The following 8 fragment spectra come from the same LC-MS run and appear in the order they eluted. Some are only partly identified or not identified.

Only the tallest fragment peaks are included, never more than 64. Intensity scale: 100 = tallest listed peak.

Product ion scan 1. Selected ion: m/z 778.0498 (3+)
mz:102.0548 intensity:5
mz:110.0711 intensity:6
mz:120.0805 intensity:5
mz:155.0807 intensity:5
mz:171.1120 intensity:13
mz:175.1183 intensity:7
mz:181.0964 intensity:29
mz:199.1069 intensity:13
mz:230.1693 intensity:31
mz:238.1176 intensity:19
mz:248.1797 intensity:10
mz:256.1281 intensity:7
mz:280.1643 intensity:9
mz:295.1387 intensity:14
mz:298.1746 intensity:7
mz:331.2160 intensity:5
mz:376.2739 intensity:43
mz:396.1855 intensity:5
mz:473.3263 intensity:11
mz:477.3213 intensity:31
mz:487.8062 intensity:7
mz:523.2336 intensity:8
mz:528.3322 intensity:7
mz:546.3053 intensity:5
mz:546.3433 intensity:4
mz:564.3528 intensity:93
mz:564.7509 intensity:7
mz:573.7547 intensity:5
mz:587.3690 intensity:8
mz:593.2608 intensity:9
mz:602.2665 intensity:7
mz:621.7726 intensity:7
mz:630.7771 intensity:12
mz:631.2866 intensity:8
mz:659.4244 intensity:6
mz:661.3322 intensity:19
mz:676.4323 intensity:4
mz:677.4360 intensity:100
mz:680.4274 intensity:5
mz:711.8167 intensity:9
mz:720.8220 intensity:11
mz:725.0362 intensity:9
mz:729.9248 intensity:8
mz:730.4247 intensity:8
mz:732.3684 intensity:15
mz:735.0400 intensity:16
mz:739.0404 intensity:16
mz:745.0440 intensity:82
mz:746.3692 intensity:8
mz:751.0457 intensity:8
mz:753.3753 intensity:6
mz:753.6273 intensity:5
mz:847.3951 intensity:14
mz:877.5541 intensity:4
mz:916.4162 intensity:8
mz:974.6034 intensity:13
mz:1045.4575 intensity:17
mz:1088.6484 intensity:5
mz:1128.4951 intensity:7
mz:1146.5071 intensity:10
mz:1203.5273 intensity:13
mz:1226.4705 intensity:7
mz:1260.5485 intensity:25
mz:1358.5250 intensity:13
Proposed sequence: [+229.1629]-TSQDADS[+79.9663]ETGGPTVLSTK[+229.1629]
Certainty: 99%
Fragment assignments: imm E = 102.0548, internal GP = 155.0807, internal PT-CO = 171.1120, internal PT-H2O = 181.0964, internal PT = 199.1069, whole tag = 230.1693, internal GPT-H2O = 238.1176, internal GPT = 256.1281, internal PTV-H2O = 280.1643, internal PTV = 298.1746, b1 = 331.2160, y1 = 376.2739, y2 = 477.3213, y7++ = 487.8062, b3 = 546.3053, y3-H2O = 546.3433, y3 = 564.3528, y4-H2O = 659.4244, b4 = 661.3322, y4 = 677.4360, b5 = 732.3684, b6 = 847.3951, y6 = 877.5541, b7-H3PO4 = 916.4162, y7 = 974.6034, b8-H3PO4 = 1045.4575, y9 = 1088.6484, b9-H3PO4 = 1146.5071, b10-H3PO4 = 1203.5273, b9-H2O = 1226.4705, b11-H3PO4 = 1260.5485, b11 = 1358.5250

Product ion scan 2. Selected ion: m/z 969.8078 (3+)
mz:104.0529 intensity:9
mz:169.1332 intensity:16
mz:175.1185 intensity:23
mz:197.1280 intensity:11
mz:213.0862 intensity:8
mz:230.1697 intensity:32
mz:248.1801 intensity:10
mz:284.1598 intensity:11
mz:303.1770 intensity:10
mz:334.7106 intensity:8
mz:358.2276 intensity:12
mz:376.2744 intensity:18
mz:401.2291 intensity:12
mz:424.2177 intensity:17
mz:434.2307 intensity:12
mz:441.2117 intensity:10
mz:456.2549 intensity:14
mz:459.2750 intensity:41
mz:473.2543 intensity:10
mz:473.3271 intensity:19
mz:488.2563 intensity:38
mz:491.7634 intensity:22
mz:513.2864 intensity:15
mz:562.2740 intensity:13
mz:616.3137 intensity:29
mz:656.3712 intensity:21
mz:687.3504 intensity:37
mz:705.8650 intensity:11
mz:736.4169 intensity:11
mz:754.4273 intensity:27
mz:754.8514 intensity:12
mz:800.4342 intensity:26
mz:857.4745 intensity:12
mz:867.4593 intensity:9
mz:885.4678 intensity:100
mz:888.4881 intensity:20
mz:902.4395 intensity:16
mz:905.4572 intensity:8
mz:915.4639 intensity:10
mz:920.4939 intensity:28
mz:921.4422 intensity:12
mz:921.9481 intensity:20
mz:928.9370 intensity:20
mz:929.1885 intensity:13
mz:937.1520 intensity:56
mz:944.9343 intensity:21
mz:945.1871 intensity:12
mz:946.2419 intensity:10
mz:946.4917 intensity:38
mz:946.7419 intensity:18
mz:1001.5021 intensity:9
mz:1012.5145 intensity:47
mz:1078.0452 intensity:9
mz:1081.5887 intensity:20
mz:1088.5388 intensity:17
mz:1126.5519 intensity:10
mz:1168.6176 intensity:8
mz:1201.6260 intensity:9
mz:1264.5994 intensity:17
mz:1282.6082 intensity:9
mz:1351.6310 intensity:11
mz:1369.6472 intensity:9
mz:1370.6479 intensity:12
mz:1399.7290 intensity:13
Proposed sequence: [+229.1629]-QTPPTMPVSGT[+79.9663]LSSSNPDLAQGQQR as its M+1 isotope
Certainty: 90%
Fragment assignments: imm M = 104.0529, internal PV-CO = 169.1332, y1 = 175.1185, internal PV = 197.1280, internal PD = 213.0862, whole tag = 230.1697, internal PVS = 284.1598, y2 = 303.1770, b1 = 358.2276, b2 = 459.2750, y4 = 488.2563, y5 = 616.3137, y6 = 687.3504, b5-H2O = 736.4169, b5 = 754.4273, y7 = 800.4342, a6 = 857.4745, b6-H2O = 867.4593, b6 = 885.4678, y8 = 915.4639, y9 = 1012.5145, b8 = 1081.5887, y10 = 1126.5519, b9 = 1168.6176, y12-H2O = 1282.6082, y13-H2O = 1369.6472, y13-H2O 13C = 1370.6479

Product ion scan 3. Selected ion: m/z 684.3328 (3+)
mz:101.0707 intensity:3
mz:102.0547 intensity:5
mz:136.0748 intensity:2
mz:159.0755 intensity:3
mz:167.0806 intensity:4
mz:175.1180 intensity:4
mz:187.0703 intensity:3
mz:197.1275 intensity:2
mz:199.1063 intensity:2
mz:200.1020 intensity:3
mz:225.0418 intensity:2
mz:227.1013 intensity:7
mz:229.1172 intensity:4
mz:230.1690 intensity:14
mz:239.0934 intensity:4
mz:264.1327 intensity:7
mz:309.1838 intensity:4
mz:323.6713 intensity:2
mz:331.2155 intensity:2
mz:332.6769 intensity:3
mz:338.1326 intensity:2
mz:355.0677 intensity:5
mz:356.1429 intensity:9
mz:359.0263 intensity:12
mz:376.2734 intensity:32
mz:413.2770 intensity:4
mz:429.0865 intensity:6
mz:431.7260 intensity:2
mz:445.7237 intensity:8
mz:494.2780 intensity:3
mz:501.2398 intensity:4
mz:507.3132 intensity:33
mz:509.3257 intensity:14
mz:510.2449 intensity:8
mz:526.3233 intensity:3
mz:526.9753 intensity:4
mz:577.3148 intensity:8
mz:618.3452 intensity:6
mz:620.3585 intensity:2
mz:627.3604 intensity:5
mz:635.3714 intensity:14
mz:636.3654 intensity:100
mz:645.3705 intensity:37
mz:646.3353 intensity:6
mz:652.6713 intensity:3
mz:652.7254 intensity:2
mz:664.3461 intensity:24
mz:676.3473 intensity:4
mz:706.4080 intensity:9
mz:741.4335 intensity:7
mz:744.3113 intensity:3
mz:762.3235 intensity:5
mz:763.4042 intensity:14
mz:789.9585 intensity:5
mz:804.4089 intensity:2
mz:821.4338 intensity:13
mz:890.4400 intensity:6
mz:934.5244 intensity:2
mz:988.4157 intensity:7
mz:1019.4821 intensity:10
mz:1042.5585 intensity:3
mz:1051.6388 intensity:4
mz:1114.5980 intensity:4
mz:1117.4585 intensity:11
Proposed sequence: [+229.1629]-TYT[+79.9663]SPEEIDAQMK[+229.1629]
Certainty: 50%
Other possibilities: [+229.1629]-TYTS[+79.9663]PEEIDAQMK[+229.1629] (confidence 45%)
The doubt is over which residue is modified.
Fragment assignments (best match): imm Q = 101.0707, imm E = 102.0547, imm Y = 136.0748, whole tag = 230.1690, b1 = 331.2155, internal PEE-H2O = 338.1326, internal PEE = 356.1429, y1 = 376.2734, b2 = 494.2780, y2 = 507.3132, b3-H3PO4 = 577.3148, y3-NH3 = 618.3452, y3 = 635.3714, b4-H3PO4 = 664.3461, y4 = 706.4080, b4-H2O = 744.3113, b4 = 762.3235, y5-NH3 = 804.4089, y5 = 821.4338, b6-H3PO4 = 890.4400, y6 = 934.5244, b6 = 988.4157, b7-H3PO4 = 1019.4821, b7 = 1117.4585

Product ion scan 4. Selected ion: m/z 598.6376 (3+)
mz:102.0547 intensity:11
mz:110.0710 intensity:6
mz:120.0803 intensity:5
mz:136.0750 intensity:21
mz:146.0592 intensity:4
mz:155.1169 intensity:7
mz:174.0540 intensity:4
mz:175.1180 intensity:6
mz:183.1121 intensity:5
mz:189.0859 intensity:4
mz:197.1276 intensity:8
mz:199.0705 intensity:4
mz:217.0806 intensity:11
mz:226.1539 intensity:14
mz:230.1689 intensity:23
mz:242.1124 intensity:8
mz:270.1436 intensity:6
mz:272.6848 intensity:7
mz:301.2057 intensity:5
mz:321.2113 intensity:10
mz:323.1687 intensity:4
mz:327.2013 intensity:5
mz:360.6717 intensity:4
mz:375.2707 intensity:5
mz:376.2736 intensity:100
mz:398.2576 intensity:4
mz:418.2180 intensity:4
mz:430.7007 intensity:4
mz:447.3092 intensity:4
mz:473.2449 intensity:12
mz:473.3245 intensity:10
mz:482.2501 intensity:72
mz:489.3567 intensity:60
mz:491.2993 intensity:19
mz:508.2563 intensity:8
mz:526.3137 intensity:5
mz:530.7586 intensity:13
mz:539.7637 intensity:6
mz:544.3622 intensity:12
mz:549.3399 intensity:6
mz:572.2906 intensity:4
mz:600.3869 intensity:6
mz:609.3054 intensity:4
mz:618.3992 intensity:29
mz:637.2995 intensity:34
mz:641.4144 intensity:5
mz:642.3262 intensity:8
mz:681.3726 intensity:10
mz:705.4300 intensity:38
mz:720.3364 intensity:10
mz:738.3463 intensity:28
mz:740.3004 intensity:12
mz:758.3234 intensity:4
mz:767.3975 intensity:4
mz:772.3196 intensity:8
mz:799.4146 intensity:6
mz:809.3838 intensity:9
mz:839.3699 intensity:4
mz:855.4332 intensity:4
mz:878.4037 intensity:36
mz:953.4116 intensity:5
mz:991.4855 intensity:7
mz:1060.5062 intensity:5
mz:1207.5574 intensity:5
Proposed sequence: [+229.1629]-DYETAS[+79.9663]LSEIK[+229.1629]
Certainty: 99%
Fragment assignments: imm E = 102.0547, imm Y = 136.0750, internal SE-CO = 189.0859, internal SE-H2O = 199.0705, internal SE = 217.0806, whole tag = 230.1689, y1 = 376.2736, y2 = 489.3567, b2 = 508.2563, y3-H2O = 600.3869, a3 = 609.3054, y3 = 618.3992, b3 = 637.2995, y4 = 705.4300, b4-H2O = 720.3364, b4 = 738.3463, b5 = 809.3838, b6-H3PO4 = 878.4037, b7-H3PO4 = 991.4855, b9-H3PO4 = 1207.5574

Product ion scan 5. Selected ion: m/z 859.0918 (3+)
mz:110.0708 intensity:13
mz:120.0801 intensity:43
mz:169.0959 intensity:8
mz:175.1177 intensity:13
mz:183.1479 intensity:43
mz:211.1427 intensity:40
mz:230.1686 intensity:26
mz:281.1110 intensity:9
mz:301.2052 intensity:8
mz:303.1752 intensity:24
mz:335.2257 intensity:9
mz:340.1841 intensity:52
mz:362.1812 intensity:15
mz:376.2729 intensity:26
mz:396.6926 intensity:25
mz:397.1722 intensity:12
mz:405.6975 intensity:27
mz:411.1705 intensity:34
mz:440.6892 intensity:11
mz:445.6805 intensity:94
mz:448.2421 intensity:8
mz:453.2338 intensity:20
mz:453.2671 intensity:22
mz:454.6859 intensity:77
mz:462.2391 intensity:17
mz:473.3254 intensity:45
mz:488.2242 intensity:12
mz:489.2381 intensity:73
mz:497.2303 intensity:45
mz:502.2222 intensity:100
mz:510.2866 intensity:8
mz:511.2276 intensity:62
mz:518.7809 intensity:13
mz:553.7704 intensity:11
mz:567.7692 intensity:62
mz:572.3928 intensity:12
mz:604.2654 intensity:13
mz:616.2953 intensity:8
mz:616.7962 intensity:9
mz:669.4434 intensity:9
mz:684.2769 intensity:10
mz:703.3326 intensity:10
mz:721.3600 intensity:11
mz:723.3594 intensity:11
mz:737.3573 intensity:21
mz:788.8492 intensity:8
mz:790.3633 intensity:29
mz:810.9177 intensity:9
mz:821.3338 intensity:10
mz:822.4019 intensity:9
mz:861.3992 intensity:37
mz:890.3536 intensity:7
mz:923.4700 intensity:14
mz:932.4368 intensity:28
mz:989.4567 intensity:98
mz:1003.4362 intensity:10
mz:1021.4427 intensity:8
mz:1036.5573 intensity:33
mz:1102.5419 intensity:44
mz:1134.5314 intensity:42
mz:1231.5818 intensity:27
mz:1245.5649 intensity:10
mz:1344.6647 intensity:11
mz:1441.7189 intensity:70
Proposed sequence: [+229.1629]-S[+79.9663]SAEHSLLPLELGAASVDGEQR
Certainty: 75%
Other possibilities: [+229.1629]-SS[+79.9663]AEHSLLPLELGAASVDGEQR (confidence 20%)
The doubt is over which residue is modified.
Fragment assignments (best match): imm H = 110.0708, y1 = 175.1177, internal LP-CO = 183.1479, internal LP = 211.1427, whole tag = 230.1686, y2 = 303.1752, internal PLE = 340.1841, b5-H3PO4++ = 362.1812, b6-H3PO4++ = 405.6975, b5++ = 411.1705, b6-H2O++ = 445.6805, internal LPLE = 453.2671, b6++ = 454.6859, b7-H3PO4++ = 462.2391, y4 = 489.2381, b7-H2O++ = 502.2222, internal PLELG = 510.2866, b7++ = 511.2276, b8-H3PO4++ = 518.7809, b8++ = 567.7692, y5 = 604.2654, b9++ = 616.2953, b9++ 13C = 616.7962, b4 = 684.2769, y6 = 703.3326, y14++ = 721.3600, b5-H3PO4 = 723.3594, b11++ = 737.3573, y7 = 790.3633, b5 = 821.3338, b13++ = 822.4019, y8 = 861.3992, b6-H2O = 890.3536, b7-H3PO4 = 923.4700, y9 = 932.4368, y10 = 989.4567, b7-H2O = 1003.4362, b7 = 1021.4427, b8-H3PO4 = 1036.5573, y11 = 1102.5419, b8 = 1134.5314, b9 = 1231.5818, b10 = 1344.6647, y14 = 1441.7189

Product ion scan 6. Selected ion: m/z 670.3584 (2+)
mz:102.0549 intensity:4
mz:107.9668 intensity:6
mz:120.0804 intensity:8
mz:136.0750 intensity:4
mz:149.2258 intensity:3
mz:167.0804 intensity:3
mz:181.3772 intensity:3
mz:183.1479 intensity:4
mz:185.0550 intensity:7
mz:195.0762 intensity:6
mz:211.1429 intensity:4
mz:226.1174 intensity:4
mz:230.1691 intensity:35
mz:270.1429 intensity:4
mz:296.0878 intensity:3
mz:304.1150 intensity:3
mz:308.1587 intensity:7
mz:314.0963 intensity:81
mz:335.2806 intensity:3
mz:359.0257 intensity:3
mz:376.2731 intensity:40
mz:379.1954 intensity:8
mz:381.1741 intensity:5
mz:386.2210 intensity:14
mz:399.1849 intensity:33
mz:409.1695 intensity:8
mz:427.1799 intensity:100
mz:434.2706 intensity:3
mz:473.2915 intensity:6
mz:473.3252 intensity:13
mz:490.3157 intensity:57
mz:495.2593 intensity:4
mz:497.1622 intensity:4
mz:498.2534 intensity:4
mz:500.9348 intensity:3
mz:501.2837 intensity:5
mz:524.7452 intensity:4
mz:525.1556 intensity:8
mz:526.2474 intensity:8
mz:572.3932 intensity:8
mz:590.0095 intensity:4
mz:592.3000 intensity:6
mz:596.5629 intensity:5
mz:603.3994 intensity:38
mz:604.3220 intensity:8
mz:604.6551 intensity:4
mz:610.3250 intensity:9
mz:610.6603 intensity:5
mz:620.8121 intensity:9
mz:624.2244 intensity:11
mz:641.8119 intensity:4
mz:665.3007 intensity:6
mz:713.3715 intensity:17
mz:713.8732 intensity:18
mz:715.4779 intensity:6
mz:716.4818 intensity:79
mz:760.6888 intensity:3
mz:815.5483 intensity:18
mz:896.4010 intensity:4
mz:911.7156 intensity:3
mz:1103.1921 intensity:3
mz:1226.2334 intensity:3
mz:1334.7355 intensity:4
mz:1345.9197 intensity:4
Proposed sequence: [+42.0106]-SDS[+79.9663]LVLLNK[+229.1629]
Certainty: 95%
Fragment assignments: a1 = 102.0549, whole tag = 230.1691, b3-H3PO4 = 314.0963, y1 = 376.2731, b4-H3PO4 = 427.1799, y2-NH3 = 473.2915, y2 = 490.3157, a4 = 497.1622, b4 = 525.1556, b5-H3PO4 = 526.2474, y3 = 603.3994, b5 = 624.2244, y4 = 716.4818, y5 = 815.5483

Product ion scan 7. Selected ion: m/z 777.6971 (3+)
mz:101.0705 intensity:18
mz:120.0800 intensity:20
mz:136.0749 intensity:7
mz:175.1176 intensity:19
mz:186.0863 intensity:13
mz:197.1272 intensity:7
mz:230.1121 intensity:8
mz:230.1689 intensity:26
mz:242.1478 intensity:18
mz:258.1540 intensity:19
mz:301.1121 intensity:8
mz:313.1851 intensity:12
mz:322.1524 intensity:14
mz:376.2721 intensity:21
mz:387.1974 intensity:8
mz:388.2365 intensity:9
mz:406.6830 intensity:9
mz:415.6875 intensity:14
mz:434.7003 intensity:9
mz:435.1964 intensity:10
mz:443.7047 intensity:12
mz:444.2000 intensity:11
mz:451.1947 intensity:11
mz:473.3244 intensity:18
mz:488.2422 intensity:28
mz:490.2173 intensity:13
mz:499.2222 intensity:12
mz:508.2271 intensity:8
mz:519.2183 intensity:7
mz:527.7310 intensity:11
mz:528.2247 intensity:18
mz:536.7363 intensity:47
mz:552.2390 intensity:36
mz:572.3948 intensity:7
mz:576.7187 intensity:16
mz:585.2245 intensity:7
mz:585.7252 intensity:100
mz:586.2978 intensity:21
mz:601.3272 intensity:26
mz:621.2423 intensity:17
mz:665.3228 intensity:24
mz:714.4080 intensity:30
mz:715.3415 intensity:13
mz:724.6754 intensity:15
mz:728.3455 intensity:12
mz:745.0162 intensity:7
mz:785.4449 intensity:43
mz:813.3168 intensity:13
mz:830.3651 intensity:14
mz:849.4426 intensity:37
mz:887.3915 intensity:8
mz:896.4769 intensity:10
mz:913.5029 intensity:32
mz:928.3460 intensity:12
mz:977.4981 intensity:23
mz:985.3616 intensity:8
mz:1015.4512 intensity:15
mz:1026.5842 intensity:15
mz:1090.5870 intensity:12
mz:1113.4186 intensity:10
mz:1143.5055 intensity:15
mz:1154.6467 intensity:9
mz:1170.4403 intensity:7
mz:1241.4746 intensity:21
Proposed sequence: [+229.1629]-SAS[+79.9663]EEDGQGALQALLTEM[+15.9949]R
Certainty: 90%
Other possibilities: [+229.1629]-S[+79.9663]ASEEDGQGALQALLTEM[+15.9949]R (confidence 5%)
The doubt is over which residue is modified.
Fragment assignments (best match): imm Q = 101.0705, y1 = 175.1176, whole tag = 230.1689, internal GAL = 242.1478, y2-CH4SO = 258.1540, internal DGQ = 301.1121, internal ALQ = 313.1851, y2 = 322.1524, y3-CH4SO = 387.1974, b2 = 388.2365, y3 = 451.1947, y4-CH4SO = 488.2422, y4 = 552.2390, b4-H3PO4 = 586.2978, y5-CH4SO = 601.3272, y5 = 665.3228, y6-CH4SO = 714.4080, b5-H3PO4 = 715.3415, y7-CH4SO = 785.4449, b5 = 813.3168, b6-H3PO4 = 830.3651, y7 = 849.4426, b7-H3PO4 = 887.3915, y8-CH4SO = 913.5029, b6 = 928.3460, y8 = 977.4981, b7 = 985.3616, b8-H3PO4 = 1015.4512, y9-CH4SO = 1026.5842, y9 = 1090.5870, b8 = 1113.4186, b10-H3PO4 = 1143.5055, y11-CH4SO = 1154.6467, b9 = 1170.4403, b10 = 1241.4746

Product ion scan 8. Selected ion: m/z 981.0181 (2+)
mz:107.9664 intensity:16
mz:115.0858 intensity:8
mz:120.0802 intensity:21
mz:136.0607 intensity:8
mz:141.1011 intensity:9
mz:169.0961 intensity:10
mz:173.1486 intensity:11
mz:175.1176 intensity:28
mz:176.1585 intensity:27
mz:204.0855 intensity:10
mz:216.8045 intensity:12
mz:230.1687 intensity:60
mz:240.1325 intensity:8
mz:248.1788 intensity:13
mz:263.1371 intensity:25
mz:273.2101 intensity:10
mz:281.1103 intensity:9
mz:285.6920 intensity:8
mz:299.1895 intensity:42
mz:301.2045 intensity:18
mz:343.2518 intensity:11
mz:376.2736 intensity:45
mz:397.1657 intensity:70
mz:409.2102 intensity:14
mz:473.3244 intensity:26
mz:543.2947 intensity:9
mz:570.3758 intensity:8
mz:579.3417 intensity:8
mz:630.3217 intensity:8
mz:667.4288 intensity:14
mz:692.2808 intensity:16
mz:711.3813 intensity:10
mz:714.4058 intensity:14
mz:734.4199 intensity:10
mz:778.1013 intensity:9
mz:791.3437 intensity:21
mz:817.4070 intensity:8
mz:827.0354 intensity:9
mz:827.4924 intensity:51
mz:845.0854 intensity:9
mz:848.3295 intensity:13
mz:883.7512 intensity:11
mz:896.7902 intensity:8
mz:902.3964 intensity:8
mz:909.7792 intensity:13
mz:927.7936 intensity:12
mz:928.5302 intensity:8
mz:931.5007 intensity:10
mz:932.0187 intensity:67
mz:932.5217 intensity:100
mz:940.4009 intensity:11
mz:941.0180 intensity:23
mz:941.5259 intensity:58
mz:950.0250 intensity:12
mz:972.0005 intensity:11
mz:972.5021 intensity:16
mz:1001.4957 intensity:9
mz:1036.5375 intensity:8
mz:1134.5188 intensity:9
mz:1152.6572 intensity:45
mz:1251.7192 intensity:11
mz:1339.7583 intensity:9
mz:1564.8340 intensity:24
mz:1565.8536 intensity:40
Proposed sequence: [+229.1629]-S[+79.9663]PESVPLDLPIVTER
Certainty: 99%
Fragment assignments: y1 = 175.1176, whole tag = 230.1687, b1 = 397.1657, b4-H2O = 692.2808, b5-H3PO4 = 711.3813, y6 = 714.4058, b5-H2O = 791.3437, y7 = 827.4924, parent-H3PO4++ = 932.0187, parent-H3PO4++ 13C = 932.5217, parent-H2O++ = 972.0005, parent-NH3++ = 972.5021, b8-H3PO4 = 1036.5375, b8 = 1134.5188, y10 = 1152.6572, y11 = 1251.7192, y14 = 1564.8340

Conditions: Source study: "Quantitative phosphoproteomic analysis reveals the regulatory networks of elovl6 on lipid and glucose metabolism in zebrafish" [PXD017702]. Derived from Danio rerio. Experimental condition: material: liver; extract: IMAC phosphopeptide enrichment; tmt mix: wild type and elovl6 knockout livers. Cleavage enzyme: trypsin. Precursors were fragmented using HCD; instrument: Q Exactive Plus.